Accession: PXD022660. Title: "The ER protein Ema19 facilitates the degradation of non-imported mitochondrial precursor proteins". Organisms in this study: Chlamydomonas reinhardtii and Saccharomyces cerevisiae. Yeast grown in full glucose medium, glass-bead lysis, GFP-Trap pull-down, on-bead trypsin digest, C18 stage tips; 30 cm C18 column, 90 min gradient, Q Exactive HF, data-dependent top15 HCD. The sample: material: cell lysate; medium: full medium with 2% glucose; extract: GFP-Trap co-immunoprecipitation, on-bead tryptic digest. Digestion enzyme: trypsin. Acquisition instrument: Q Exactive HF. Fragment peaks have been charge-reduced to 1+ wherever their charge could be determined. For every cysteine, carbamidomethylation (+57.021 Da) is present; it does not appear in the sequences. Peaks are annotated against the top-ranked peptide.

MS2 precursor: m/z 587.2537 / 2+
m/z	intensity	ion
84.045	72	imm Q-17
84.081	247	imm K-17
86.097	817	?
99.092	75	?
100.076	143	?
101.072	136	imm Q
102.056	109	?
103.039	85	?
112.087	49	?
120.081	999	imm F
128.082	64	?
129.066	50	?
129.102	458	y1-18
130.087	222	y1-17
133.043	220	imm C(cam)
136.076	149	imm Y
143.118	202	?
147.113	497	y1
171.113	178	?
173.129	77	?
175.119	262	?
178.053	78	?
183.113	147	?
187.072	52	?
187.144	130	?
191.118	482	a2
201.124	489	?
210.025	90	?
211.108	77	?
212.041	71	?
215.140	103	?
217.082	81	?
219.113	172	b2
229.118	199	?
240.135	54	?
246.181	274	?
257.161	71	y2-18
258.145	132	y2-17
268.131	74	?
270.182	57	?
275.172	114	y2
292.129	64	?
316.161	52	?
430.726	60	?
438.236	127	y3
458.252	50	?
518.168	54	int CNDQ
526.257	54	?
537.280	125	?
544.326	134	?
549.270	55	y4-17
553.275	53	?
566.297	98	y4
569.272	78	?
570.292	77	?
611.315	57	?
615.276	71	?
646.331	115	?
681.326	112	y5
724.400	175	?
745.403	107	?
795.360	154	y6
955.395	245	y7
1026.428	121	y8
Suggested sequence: FACNDQYQK
Probability: 99%
Calculated monoisotopic mass: 1172.4921 Da; Precursor error: +0.7 ppm; Matched intensity: 48%; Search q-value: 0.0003; Protein's organism: Saccharomyces cerevisiae; Order not shown by the fragments: none